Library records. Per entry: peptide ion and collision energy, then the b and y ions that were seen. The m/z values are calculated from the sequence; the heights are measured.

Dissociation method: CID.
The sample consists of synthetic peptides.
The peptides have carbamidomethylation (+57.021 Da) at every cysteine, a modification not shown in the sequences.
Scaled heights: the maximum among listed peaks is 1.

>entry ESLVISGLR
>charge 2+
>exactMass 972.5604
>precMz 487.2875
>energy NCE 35
│ mz │ Int. │ ion │
│ 175.1190 │ 0.02 │ y1 │
│ 217.0819 │ 0.02 │ b2 │
│ 273.1739 │ 0.01 │ y5++ │
│ 288.2030 │ 0.02 │ y2 │
│ 322.7081 │ 0.01 │ y6++ │
│ 330.1660 │ 0.05 │ b3 │
│ 345.2245 │ 0.20 │ y3 │
│ 379.2502 │ 0.02 │ y7++ │
│ 429.2344 │ 0.15 │ b4 │
│ 432.2565 │ 0.81 │ y4 │
│ 542.3184 │ 0.07 │ b5 │
│ 545.3406 │ 1.00 │ y5 │
│ 629.3505 │ 0.04 │ b6 │
│ 644.4090 │ 0.18 │ y6 │
│ 686.3719 │ 0.01 │ b7 │
│ 757.4930 │ 0.05 │ y7 │
│ 799.4560 │ 0.01 │ b8 │
│ 844.5251 │ 0.01 │ y8 │
END

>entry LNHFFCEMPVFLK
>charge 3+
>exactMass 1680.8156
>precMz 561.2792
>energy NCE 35
│ mz │ Int. │ ion │
│ 183.1002 │ 0.01 │ b3++ │
│ 204.1363 │ 0.01 │ y3++ │
│ 228.1343 │ 0.02 │ b2 │
│ 260.1969 │ 0.03 │ y2 │
│ 302.1969 │ 0.15 │ y5++ │
│ 330.1686 │ 0.03 │ b5++ │
│ 367.7171 │ 0.07 │ y6++ │
│ 407.2653 │ 0.07 │ y3 │
│ 410.1840 │ 0.09 │ b6++ │
│ 432.2384 │ 0.01 │ y7++ │
│ 474.7053 │ 0.21 │ b7++ │
│ 506.3337 │ 0.07 │ y4 │
│ 512.2537 │ 0.17 │ y8++ │
│ 512.2616 │ 0.17 │ b4 │
│ 540.2255 │ 0.53 │ b8++ │
│ 585.7880 │ 0.03 │ y9++ │
│ 603.3865 │ 1.00 │ y5 │
│ 638.2861 │ 0.09 │ b10++ │
│ 659.3221 │ 0.10 │ y10++ │
│ 659.3300 │ 0.10 │ b5 │
│ 711.8203 │ 0.01 │ b11++ │
│ 727.8516 │ 0.07 │ y11++ │
│ 734.4269 │ 0.21 │ y6 │
│ 768.3623 │ 0.04 │ b12++ │
│ 784.8730 │ 0.02 │ y12++ │
│ 819.3607 │ 0.03 │ b6 │
│ 863.4695 │ 0.17 │ y7 │
│ 948.4033 │ 0.12 │ b7 │
│ 1023.5002 │ 0.02 │ y8 │
│ 1079.4437 │ 0.07 │ b8 │
│ 1422.6333 │ 0.01 │ b11 │
END

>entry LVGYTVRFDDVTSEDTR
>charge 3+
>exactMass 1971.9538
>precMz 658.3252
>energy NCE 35
│ mz │ Int. │ ion │
│ 213.1598 │ 0.04 │ b2 │
│ 270.1812 │ 0.01 │ b3 │
│ 276.1666 │ 0.04 │ y2 │
│ 304.1377 │ 0.01 │ y5++ │
│ 354.6616 │ 0.02 │ y6++ │
│ 391.1936 │ 0.02 │ y3 │
│ 395.2345 │ 0.01 │ b7++ │
│ 404.1958 │ 0.01 │ y7++ │
│ 433.2445 │ 0.01 │ b4 │
│ 468.7687 │ 0.01 │ b8++ │
│ 519.2227 │ 0.01 │ y9++ │
│ 520.2361 │ 0.04 │ y4 │
│ 526.2822 │ 0.02 │ b9++ │
│ 534.2922 │ 0.02 │ b5 │
│ 583.7957 │ 0.08 │ b10++ │
│ 592.7570 │ 0.03 │ y10++ │
│ 607.2682 │ 0.07 │ y5 │
│ 633.3607 │ 0.13 │ b6 │
│ 670.8075 │ 0.03 │ y11++ │
│ 683.8537 │ 0.02 │ b12++ │
│ 708.3159 │ 0.10 │ y6 │
│ 720.3417 │ 0.04 │ y12++ │
│ 727.3698 │ 0.06 │ b13++ │
│ 770.8655 │ 0.13 │ y13++ │
│ 789.4617 │ 0.02 │ b7 │
│ 791.8910 │ 0.01 │ b14++ │
│ 807.3843 │ 0.02 │ y7 │
│ 849.4045 │ 0.05 │ b15++ │
│ 852.3972 │ 0.04 │ y14++ │
│ 880.9080 │ 1.00 │ y15++ │
│ 899.9283 │ 0.01 │ b16++ │
│ 922.4113 │ 0.03 │ y8 │
│ 930.4421 │ 0.04 │ y16++ │
│ 936.5302 │ 0.01 │ b8 │
│ 1037.4382 │ 0.01 │ y9 │
│ 1051.5571 │ 0.01 │ b9 │
│ 1166.5841 │ 0.01 │ b10 │
│ 1184.5066 │ 0.01 │ y10 │
│ 1265.6525 │ 0.01 │ b11 │
│ 1366.7002 │ 0.01 │ b12 │
END